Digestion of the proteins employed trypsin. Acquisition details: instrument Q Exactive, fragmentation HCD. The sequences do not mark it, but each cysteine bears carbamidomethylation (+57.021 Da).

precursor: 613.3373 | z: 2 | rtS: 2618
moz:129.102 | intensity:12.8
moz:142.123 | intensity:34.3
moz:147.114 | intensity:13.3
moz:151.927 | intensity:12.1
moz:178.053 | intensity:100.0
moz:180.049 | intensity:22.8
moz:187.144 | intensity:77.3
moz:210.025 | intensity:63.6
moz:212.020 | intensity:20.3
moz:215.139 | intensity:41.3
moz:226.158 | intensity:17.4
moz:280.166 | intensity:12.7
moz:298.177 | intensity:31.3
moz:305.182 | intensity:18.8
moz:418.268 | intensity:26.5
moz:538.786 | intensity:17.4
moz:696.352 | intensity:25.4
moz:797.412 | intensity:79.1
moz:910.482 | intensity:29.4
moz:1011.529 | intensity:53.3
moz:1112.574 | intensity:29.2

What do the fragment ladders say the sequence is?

A precursor at m/z 613.3373 with charge 2+ means a neutral mass of 1224.660 Da.

Reading from the C-terminal end, the y series starts at water plus a proton (19.018):
y1 147.114: +128.096 = K
y3 305.182: +158.068 = possibly A + S, or G + T (order not shown)
y4 418.268: +113.086 = L/I
y6 696.352: +278.084 = possibly D + Y, or M + M(+15.99) (order not shown)
y7 797.412: +101.060 = T
y8 910.482: +113.070 = L/I
y9 1011.529: +101.047 = T
y10 1112.574: +101.045 = T
Between the last y ion and the whole peptide (MH+): 113.09 = L/I

These steps get as far as LTTLT(278.084 Da)L(158.068 Da)K, leaving the gaps open. Each L may be isoleucine.

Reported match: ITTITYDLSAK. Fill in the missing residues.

YD weighs 278.090, for the gap of 278.084.
SA weighs 158.069, for the gap of 158.068.
The whole peptide comes to 1224.660 Da, against 1224.660 measured.

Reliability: 99%
Fragment matches:
797.412	y7
187.144	a2
1011.529	y9
215.139	b2
298.177	b3-H2O
910.482	y8
1112.574	y10
418.268	y4
696.352	y6
305.182	y3
147.114	y1
129.102	y1-H2O